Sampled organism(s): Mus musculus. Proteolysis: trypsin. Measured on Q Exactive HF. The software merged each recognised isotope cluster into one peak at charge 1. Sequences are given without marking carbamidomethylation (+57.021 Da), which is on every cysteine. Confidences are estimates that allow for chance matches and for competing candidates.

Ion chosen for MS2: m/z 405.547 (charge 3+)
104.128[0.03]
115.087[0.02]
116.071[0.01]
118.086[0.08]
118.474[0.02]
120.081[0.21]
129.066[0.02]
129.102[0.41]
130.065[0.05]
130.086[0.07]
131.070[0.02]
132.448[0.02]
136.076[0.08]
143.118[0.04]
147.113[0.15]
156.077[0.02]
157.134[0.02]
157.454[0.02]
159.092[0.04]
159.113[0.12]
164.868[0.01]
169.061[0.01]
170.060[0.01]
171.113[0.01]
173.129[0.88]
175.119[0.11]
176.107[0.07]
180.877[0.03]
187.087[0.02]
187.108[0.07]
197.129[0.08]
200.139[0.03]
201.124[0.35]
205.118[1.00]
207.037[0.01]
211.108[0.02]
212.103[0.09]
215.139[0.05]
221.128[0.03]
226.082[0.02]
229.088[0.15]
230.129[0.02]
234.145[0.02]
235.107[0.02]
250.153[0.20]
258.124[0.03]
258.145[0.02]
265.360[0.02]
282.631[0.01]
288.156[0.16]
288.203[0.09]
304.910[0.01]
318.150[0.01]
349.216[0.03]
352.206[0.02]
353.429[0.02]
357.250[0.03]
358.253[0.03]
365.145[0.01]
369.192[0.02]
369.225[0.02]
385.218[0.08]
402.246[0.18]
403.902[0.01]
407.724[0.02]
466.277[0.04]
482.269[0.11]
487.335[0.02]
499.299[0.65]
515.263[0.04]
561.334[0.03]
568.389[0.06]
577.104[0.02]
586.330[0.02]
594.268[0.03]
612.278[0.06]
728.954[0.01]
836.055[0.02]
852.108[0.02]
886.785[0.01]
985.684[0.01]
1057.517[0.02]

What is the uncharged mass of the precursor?
Take the m/z, subtract 1.00728, multiply what remains by 3, and you get 1213.619 Da.

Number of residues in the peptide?
The peptide is 10 residues long.

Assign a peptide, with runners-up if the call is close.
KAWENSPNLR
Estimated confidence: 0.99
Runners-up: none close

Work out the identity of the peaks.
159.092 W immonium; 175.119 y1; 200.139 b2; 250.153 y4^2; 288.203 y2; 369.192 b3-NH3; 385.218 y3-NH3; 402.246 y3; 482.269 y4-NH3; 499.299 y4; 515.263 b4; 586.330 y5; 612.278 b5-NH3

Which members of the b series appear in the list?
b2 and b4.

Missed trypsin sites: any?
Number missed: 1, directly after K1.